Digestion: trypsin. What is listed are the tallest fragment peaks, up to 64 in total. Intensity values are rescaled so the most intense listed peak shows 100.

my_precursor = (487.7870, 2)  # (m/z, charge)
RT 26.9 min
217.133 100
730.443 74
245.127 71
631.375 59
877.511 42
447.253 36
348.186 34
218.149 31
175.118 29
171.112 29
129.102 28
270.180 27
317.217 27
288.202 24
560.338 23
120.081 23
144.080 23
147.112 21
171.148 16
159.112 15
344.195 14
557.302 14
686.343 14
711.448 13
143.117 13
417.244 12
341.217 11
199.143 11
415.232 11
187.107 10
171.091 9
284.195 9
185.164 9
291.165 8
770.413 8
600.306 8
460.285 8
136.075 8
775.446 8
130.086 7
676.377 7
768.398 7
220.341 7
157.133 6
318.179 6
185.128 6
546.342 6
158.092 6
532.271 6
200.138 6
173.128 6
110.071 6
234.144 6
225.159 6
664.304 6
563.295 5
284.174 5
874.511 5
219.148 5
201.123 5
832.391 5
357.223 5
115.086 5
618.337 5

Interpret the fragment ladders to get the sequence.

Neutral precursor mass: 973.559 Da, from m/z 487.7870 at charge 2+.

y ladder as read from the C-terminus, with water plus a proton (19.018) as the base:
y1 147.112: +128.094 = K
y2 234.144: +87.032 = S
y3 291.165: +57.021 = G
y4 348.186: +57.021 = G
y5 447.253: +99.067 = V
y6 560.338: +113.085 = L/I
y7 631.375: +71.037 = A
y8 730.443: +99.068 = V
y9 877.511: +147.068 = F
From: last y ion; to: whole peptide (MH+); difference: 97.06 = P

b series, read from the N-terminus, beginning at a proton (1.007):
b2 245.127: +244.120 = a gap that fits F + P, or L/I + M (order open)
b3 344.195: +99.068 = V
b4 415.232: +71.037 = A

matched_peptide = PFVAIVGGSK; calculated_mass = 973.560 Da. Telling L from I takes more than these masses.

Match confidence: 99%
Labelled peaks: y1 147.112, y2 234.144, y3 291.165, y4 348.186, y5 447.253, y6 560.338, y7 631.375, y8 730.443, y9 877.511, b2 245.127, b3 344.195, b4 415.232, y1-H2O 129.102, y1-NH3 130.086, a2 217.133, int. VA-CO 143.117, int. AI-CO 157.133, int. VA 171.112, int. AI 185.128, int. IVG 270.180, int. VAI 284.195, int. FVA 318.179, int. AIVG 341.217, immonium F 120.081